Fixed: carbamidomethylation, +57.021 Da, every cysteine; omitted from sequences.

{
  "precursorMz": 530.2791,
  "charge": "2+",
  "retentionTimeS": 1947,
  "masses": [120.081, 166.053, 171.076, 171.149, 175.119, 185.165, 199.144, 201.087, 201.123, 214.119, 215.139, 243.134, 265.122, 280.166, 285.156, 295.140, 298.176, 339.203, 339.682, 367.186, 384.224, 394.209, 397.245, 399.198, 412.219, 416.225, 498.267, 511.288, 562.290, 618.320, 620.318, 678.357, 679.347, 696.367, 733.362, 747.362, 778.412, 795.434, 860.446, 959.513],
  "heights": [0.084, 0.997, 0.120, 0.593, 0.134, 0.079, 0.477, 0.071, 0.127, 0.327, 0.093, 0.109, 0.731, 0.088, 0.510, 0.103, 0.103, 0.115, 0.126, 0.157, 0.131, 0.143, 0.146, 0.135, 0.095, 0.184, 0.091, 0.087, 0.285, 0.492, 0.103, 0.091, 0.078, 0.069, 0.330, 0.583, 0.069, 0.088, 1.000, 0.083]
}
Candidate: VNAVNPTVVM[+15.9949], secure, 99%
PTMs: oxidation on M10
Molecular formula: C45H78N12O15S
Calculated monoisotopic mass: 1058.5430 Da
Intensity explained: 44%
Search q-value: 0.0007
From protein: L-xylulose reductase (DCXR, Q7Z4W1)
Protein's organism: Homo sapiens
Neutral mass: 1058.544 Da
Peptide ends: one end was not made by the enzyme
Order taken from the database: V1-N2, P6-T7
Fragment matches: 166.053 = y1 | 201.123 = y2-CH4SO | 214.119 = b2 | 265.122 = y2 | 280.166 = int PTV-H2O | 285.156 = b3 | 298.176 = int PTV | 384.224 = b4 | 397.245 = int PTVV | 399.198 = int NAVN | 412.219 = int VNPT | 498.267 = b5 | 562.290 = y5 | 678.357 = b7-H2O | 679.347 = b7-NH3 | 696.367 = b7 | 778.412 = b8-NH3 | 795.434 = b8

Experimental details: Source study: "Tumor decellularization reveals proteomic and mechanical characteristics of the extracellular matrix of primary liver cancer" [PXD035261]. This sample is of Homo sapiens origin. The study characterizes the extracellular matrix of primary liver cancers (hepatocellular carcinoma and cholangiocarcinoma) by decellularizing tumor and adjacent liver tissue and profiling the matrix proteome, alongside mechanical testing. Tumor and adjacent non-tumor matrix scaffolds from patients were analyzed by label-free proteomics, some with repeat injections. Cleavage enzyme: trypsin. Peptides were fragmented with HCD and the spectra were recorded on Orbitrap Fusion Lumos.